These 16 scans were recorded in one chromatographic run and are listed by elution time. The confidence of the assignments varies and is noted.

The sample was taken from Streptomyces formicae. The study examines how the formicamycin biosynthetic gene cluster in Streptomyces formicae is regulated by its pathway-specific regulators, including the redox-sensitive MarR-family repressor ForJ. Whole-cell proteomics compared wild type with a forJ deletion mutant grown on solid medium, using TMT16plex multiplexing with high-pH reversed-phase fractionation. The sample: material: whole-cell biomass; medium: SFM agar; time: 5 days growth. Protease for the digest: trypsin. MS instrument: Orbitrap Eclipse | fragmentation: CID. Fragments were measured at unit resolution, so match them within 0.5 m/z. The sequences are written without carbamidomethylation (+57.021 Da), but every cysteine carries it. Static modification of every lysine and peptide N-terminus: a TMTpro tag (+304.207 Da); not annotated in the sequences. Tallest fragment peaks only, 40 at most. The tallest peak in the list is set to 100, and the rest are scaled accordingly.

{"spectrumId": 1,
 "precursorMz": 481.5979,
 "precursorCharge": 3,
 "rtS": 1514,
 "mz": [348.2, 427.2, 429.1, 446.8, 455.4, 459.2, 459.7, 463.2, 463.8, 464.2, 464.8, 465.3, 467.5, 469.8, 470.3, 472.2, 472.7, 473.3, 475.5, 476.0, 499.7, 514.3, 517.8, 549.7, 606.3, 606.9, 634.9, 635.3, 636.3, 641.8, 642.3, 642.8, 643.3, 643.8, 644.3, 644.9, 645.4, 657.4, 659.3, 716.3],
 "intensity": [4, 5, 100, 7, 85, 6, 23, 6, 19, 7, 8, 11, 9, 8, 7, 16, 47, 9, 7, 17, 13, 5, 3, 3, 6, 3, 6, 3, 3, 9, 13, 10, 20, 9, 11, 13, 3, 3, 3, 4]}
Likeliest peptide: ERHGNEALGR
Conf.: fairly confident, 90%
Also possible: none in contention
PTMs: only the fixed ones
Molecular formula: C53[13C]7H100N20[15N]2O19
Explained intensity: 8%
Backbone bonds with an ion: 6 of 9
Protein: Uncharacterized protein (KY5_5567, A0A291QGL7)
Observed mass: 1441.772 Da
Annotated peaks: y6+ 659.3, y7+ 716.3, y8++ 427.2, b6++ 514.3, b8++ 606.3, b9++ 634.9, precursor-H2O+++ 476.0

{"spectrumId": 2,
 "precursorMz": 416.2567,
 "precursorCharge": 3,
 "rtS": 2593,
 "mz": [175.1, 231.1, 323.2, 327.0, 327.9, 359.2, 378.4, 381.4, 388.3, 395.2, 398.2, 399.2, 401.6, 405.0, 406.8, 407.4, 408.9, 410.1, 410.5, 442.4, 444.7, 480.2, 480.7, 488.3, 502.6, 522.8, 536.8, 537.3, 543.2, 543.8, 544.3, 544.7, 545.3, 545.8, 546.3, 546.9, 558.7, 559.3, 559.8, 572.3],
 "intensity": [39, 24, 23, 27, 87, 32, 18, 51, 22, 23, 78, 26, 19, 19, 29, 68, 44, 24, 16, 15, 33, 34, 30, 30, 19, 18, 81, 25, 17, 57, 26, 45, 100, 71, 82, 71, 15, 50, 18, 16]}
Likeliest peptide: RQVAEALR
Conf.: fairly confident, 85%
Also possible: other [doubtful, 15%]
PTMs: only the fixed ones
Molecular formula: C47[13C]7H96N16[15N]2O15
Explained intensity: 23%
Backbone bonds with an ion: 6 of 7
Protein: Segregation and condensation protein B (KY5_1669c, A0A291Q5C7)
Observed mass: 1245.748 Da
Annotated peaks: y1+ 175.1, y3+ 359.2, y4+ 488.3, y5+ 559.3, b1++ 231.1, b5++ 444.7, b6++ 480.2, b7++ 536.8, b2-NH3+ 572.3, precursor-H2O+++ 410.5

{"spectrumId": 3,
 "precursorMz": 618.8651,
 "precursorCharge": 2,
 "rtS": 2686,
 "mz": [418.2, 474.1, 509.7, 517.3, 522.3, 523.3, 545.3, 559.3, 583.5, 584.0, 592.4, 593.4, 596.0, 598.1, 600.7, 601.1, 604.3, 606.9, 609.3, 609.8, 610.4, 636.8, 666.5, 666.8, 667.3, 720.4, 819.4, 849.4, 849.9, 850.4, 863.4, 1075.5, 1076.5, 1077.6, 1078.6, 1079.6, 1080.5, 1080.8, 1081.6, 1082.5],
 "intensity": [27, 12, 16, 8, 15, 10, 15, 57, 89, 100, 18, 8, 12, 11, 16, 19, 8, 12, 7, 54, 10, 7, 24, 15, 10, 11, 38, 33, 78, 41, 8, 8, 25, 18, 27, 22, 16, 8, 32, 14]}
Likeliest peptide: IVTSSAQAR
Conf.: tentative, 45%
Also possible: other [tentative, 55%]
Observed mass: 1235.716 Da
Annotated peaks: y7+ 720.4, y8+ 819.4, b1+ 418.2, b2+ 517.3, b6+ 863.4, precursor-H2O++ 609.8

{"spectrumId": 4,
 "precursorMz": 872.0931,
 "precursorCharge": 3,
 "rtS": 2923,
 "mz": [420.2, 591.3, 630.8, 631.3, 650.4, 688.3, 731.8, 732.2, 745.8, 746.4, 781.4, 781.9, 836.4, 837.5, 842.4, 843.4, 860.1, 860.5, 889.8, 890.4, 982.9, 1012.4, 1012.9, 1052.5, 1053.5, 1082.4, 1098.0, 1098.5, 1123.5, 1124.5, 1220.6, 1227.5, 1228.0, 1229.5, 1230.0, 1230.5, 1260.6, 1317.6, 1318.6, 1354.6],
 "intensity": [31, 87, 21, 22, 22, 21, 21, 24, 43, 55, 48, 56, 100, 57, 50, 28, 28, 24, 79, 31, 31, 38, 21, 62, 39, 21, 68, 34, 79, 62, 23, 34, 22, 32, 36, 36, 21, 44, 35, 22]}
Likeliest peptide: no confident match
Observed mass: 2613.257 Da

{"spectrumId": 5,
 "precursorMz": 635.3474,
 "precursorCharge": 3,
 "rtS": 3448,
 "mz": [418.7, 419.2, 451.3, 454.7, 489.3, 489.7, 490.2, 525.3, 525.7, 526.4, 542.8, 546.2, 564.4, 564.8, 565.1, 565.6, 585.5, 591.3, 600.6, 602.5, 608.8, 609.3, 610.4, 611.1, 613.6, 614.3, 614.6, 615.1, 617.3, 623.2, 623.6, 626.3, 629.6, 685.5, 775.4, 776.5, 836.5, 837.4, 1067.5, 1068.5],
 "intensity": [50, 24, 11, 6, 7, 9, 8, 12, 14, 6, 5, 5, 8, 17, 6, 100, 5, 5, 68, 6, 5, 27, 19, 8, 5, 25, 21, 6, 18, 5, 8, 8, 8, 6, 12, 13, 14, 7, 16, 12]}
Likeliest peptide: unassigned
Observed mass: 1903.020 Da

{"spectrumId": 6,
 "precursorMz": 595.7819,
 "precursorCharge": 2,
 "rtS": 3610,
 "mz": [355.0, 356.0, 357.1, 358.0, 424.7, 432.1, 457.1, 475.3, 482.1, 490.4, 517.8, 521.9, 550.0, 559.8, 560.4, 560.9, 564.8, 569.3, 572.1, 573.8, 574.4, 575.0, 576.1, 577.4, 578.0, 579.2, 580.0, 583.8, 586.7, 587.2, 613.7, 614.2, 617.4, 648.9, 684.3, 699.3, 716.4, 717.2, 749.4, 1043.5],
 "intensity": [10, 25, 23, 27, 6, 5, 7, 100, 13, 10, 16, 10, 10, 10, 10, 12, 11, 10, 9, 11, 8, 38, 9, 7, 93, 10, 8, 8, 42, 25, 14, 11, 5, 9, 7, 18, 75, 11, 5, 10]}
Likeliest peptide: none found
Observed mass: 1189.549 Da

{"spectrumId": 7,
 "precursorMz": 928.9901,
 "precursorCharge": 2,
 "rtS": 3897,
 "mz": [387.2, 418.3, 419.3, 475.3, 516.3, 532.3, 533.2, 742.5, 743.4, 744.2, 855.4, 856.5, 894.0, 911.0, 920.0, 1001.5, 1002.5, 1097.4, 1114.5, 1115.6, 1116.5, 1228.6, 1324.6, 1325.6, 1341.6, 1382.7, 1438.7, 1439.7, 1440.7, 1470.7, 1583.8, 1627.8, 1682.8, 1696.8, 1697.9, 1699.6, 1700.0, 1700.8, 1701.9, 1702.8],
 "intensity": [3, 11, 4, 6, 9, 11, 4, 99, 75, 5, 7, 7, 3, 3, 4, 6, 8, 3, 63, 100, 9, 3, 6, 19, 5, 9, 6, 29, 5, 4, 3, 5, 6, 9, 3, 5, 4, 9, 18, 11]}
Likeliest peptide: no peptide assigned
Observed mass: 1855.966 Da

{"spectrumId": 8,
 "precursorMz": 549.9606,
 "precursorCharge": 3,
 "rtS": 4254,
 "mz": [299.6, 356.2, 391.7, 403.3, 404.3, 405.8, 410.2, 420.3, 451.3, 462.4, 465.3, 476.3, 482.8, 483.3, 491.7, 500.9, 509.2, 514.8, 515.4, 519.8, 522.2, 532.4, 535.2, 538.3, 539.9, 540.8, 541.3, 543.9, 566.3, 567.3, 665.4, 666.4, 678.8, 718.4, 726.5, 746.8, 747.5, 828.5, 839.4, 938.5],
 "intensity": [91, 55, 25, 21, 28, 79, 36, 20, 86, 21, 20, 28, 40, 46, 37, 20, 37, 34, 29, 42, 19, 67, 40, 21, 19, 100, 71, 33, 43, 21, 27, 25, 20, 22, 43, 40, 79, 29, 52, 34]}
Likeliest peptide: unassigned
Observed mass: 1646.860 Da

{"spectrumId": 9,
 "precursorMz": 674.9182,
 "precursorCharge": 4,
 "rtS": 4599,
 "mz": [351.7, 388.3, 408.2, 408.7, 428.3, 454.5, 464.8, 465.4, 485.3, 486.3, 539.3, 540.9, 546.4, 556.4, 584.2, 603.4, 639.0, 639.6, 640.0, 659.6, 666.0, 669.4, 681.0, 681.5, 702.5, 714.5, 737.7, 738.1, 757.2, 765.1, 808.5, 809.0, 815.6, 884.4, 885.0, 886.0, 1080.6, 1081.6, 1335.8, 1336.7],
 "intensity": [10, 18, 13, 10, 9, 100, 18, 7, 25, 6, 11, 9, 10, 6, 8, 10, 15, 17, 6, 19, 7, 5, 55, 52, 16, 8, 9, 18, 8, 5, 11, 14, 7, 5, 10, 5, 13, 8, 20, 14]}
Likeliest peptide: none found
Observed mass: 2695.644 Da

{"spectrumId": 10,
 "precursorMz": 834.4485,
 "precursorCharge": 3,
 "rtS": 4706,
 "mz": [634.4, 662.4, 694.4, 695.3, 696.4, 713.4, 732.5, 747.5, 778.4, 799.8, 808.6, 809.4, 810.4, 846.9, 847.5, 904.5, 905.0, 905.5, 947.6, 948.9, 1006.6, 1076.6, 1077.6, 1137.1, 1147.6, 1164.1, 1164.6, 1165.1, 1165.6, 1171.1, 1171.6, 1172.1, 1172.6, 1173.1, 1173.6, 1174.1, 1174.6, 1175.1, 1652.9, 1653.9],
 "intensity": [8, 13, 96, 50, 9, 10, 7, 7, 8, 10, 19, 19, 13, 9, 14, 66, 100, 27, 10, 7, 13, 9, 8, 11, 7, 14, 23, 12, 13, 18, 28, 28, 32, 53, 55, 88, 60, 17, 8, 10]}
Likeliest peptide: no peptide assigned
Observed mass: 2500.324 Da

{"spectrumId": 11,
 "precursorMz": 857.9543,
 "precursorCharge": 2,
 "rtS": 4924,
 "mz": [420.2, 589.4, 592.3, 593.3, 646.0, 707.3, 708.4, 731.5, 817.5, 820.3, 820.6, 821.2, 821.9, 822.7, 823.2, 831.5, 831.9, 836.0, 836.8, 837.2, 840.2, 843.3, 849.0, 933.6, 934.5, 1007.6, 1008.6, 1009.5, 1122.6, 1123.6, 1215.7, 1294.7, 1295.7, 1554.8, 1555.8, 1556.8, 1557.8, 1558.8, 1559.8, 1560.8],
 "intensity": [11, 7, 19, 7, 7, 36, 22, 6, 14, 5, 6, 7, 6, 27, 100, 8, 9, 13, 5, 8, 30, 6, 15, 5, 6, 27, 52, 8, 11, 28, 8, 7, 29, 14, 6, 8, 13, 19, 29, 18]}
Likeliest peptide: DGDDLLFSTTIGR via the M+1 peak
Conf.: leaning, 80%
Also possible: other [doubtful, 20%]
Observed mass: 1713.894 Da (M+1 peak)
Annotated peaks: y9+ 1007.6, y10+ 1122.6, y12+ 1294.7, b1+ 420.2, b3+ 592.3, b4+ 707.3, b5+ 820.3, b6+ 933.6, b3+ isotope 593.3

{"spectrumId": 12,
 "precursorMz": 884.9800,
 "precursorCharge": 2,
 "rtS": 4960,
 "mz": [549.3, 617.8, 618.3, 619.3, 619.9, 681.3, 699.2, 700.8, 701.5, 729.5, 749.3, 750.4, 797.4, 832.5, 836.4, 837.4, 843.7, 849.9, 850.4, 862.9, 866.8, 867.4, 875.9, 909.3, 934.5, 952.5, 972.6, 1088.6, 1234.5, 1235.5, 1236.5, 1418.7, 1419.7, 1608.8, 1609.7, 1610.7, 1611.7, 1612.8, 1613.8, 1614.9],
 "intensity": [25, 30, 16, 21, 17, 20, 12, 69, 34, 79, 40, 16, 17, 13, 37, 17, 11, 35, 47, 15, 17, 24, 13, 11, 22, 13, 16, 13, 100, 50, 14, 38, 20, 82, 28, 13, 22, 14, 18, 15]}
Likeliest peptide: no confident match
Observed mass: 1767.945 Da

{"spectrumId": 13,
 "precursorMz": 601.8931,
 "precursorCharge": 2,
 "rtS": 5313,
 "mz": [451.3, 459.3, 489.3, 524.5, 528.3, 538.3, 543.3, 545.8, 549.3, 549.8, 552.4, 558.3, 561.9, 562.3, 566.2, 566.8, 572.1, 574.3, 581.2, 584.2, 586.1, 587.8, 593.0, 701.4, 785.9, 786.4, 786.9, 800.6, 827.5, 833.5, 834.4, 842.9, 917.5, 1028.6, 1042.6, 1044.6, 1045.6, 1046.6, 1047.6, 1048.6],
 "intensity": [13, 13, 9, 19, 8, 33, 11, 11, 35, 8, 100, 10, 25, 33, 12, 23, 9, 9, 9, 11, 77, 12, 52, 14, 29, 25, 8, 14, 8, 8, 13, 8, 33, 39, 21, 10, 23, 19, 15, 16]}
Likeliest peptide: ALLVVLDR
Conf.: leaning, 75%
Also possible: other [doubtful, 25%]
Observed mass: 1201.772 Da
Annotated peaks: y7+ 827.5, b2+ 489.3, b4+ 701.4, b5+ 800.6, b7+ 1028.6, a3+ 574.3, b3-H2O+ or y5-NH3+ 584.2, precursor-H2O++ 593.0

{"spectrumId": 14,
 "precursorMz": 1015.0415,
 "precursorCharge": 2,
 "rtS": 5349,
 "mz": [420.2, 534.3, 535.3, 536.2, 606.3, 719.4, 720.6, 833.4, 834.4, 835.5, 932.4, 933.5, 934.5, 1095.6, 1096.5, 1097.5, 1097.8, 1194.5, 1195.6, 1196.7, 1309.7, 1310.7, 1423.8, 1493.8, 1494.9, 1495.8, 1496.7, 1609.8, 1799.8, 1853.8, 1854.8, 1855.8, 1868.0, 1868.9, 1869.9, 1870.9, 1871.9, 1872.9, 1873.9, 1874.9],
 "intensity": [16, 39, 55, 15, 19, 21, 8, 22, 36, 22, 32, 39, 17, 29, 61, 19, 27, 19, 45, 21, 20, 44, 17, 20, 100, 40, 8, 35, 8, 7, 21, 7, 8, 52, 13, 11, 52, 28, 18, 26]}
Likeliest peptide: no confident match
Observed mass: 2028.068 Da

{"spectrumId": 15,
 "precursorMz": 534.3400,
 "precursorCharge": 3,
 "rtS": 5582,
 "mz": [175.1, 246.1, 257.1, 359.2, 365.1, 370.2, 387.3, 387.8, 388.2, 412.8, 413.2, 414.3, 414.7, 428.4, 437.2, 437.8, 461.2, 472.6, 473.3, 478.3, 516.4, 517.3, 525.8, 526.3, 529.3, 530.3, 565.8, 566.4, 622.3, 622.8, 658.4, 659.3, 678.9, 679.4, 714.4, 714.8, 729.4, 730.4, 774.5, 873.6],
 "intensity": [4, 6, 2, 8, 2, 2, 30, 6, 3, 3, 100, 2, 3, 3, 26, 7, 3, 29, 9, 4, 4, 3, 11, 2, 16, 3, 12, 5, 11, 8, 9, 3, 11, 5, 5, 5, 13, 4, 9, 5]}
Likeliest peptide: no reliable match
Observed mass: 1599.998 Da

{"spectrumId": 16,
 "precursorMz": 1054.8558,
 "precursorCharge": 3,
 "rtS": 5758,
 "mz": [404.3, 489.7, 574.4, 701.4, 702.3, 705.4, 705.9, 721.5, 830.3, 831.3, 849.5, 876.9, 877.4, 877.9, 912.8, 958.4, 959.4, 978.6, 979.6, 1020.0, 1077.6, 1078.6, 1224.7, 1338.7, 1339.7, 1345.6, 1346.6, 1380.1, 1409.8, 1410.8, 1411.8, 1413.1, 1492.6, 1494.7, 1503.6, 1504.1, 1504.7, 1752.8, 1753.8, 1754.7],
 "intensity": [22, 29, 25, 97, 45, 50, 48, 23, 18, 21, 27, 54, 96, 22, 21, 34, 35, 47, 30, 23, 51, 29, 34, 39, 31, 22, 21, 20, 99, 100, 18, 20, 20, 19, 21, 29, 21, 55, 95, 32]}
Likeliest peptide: no reliable match
Observed mass: 3161.546 Da